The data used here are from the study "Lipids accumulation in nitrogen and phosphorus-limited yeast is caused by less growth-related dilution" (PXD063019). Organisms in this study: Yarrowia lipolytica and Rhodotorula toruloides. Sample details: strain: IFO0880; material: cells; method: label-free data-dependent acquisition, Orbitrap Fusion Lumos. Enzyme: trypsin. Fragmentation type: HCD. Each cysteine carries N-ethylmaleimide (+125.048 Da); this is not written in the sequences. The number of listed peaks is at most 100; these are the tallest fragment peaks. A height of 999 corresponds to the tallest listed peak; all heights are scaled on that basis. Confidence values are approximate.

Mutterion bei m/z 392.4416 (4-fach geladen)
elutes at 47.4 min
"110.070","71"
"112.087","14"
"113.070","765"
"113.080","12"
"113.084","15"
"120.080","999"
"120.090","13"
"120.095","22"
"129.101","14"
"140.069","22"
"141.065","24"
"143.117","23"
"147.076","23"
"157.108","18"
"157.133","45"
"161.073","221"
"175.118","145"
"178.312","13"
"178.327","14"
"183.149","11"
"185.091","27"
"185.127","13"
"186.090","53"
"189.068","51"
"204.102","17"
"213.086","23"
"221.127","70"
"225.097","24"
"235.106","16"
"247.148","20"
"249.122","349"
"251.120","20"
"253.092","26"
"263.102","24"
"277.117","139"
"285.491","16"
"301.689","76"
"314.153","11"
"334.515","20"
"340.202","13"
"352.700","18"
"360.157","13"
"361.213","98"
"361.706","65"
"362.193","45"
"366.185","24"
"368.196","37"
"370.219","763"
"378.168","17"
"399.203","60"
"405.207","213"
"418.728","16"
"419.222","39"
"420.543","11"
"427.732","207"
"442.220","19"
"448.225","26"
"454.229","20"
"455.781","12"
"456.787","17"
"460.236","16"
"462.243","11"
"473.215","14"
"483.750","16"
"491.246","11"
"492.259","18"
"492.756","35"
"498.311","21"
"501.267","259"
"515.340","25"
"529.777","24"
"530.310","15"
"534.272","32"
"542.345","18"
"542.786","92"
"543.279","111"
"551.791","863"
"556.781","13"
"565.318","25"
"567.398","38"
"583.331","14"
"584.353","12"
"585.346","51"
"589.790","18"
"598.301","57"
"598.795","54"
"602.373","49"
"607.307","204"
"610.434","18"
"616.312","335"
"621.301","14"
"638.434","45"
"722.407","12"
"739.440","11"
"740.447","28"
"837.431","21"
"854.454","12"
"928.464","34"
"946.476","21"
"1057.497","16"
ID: GMFETFDHSAIRR
Probability correct: 99%
Modifications: none
Chemical formula: C68H103N21O20S
Calculated mass: 1565.7409 Da
Matched intensity: 73%
Bonds covered: 9 of 12
Residues the ladder does not order: G1-M2, A10-R12
Fragment assignments:
  175.12 y1
  515.34 y4
  602.37 y5
  301.69 y5^2
  370.22 y6^2
  247.15 y6^3
  854.45 y7
  427.73 y7^2
  285.49 y7^3
  501.27 y8^2
  334.52 y8^3
  551.79 y9^2
  368.20 y9^3
  616.31 y10^2
  460.24 y11^3
  189.07 b2
  157.11 y1-H2O
  498.31 y4-NH3
  585.35 y5-NH3
  722.41 y6-NH3
  361.21 y6-H2O^2
  361.71 y6-NH3^2
  837.43 y7-NH3
  418.73 y7-H2O^2
  419.22 y7-NH3^2
  492.26 y8-H2O^2
  492.76 y8-NH3^2
  542.79 y9-H2O^2
  543.28 y9-NH3^2
  607.31 y10-H2O^2
  161.07 a2
  157.13 int. AI-CO
  185.13 int. AI
  221.13 int. TF-CO
  225.10 int. HS
  235.11 int. FD-CO
  249.12 int. TF
  253.09 int. DH
  263.10 int. FD
  277.12 int. FE
  360.16 int. FET-H2O
  378.17 int. FET
  110.07 immonium H
  112.09 immonium R-NH3
  120.08 immonium F